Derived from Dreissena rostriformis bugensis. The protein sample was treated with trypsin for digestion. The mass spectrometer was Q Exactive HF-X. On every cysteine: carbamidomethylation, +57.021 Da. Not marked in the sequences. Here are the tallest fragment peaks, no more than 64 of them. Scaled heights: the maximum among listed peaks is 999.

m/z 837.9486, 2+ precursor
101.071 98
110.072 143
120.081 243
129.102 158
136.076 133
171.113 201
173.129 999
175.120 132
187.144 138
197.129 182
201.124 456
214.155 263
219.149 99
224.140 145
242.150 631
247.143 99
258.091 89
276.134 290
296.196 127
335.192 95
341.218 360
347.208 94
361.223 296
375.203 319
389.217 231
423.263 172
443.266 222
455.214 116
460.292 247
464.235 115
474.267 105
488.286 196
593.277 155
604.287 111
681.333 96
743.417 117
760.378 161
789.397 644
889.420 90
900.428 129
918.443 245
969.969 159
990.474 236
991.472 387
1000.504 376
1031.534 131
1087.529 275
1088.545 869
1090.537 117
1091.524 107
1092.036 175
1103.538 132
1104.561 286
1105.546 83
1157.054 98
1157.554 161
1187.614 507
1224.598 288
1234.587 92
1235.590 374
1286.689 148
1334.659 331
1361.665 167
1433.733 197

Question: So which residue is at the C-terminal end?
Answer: Lysine [K].

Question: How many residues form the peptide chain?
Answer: Number of residues: 16.

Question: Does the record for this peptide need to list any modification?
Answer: Modifications to report: none.

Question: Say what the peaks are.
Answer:
335.192	y_3 +STK
464.235	y_4 +E
593.277	y_5 +E
789.397	y_7 +PV
918.443	y_8 +E
1031.534	y_9 +I
1088.545	y_10 +G
1187.614	y_11 +V
1286.689	y_12 +V
171.113	b_2 +LG
242.150	b_3 +A
389.217	b_4 +F
488.286	b_5 +V
129.102	y_1-18
900.428	y_8-18
224.140	b_3-18
214.155	a_3
361.223	a_4
460.292	a_5
276.134	internal GAF
375.203	internal GAFV
455.214	internal EPVE
120.081	imm. F

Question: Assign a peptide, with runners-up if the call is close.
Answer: LGAFVVGIEPVEESTK (prob. 99%)

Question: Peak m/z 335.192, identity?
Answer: At m/z 335.192: y_3, corresponding to the last 3 residues (STK), charge 1+.

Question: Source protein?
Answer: Ubiquinone biosynthesis O-methyltransferase, mitochondrial (DPMN_055343, A0A9D4CPT3, Dreissena polymorpha), residues 105 to 120.